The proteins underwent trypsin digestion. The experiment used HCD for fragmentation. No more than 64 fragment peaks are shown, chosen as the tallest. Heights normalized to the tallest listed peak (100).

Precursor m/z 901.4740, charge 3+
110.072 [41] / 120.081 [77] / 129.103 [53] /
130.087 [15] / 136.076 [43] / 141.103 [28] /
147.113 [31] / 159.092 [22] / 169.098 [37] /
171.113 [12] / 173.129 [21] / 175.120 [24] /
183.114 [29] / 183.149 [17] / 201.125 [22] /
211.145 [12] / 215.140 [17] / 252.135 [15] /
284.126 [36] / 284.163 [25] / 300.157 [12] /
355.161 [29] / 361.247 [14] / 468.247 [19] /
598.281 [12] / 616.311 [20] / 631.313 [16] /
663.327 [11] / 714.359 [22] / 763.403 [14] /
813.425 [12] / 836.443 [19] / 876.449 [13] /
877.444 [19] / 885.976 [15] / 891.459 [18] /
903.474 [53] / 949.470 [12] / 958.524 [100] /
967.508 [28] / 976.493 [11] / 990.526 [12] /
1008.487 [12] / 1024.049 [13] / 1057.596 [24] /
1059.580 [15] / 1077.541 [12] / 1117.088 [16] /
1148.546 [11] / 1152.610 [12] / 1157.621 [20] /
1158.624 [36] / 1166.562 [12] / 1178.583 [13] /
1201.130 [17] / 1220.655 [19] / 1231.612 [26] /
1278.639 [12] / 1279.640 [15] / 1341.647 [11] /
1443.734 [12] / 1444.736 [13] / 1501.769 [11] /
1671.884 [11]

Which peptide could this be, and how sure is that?
ISTPADALYVGLGSHYVPSANLDTLK
How sure: high

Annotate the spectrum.
y9 (958.524), y1-H2O (129.103), imm Y (136.076), imm H (110.072), internal PA (169.098), internal PAD (284.126), y1 (147.113), internal PADA (355.161), b2-H2O (183.114), y18²⁺ (967.508), internal PA-CO (141.103), b3-H2O (284.163), y10 (1057.596), y13-NH3²⁺ (714.359), b2 (201.125), a2 (173.129), y11 (1220.655), y16²⁺ (836.443), internal PADAL (468.247), internal TL (215.140), y23²⁺ (1201.130), y21²⁺ (1117.088), internal PADALY (631.313), y20²⁺ (1059.580), y17²⁺ (885.976), y1-NH3 (130.087), y3 (361.247), y13 (1444.736), y19²⁺ (1024.049), internal GL (171.113), y22²⁺ (1152.610), internal DAL (300.157), y14 (1501.769), y16 (1671.884)

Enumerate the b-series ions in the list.
b2.

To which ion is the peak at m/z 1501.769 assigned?
At m/z 1501.769 the ion is y14, which denotes the last 14 residues (GSHYVPSANLDTLK), charge 1+.

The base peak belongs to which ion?
m/z 958.524 = y9; the last 9 residues (PSANLDTLK), charge 1+.

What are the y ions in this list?
y1, y3, y9, y10, y11, y13, y14, y16, y17, y18, y19, y20, y21, y22 and y23.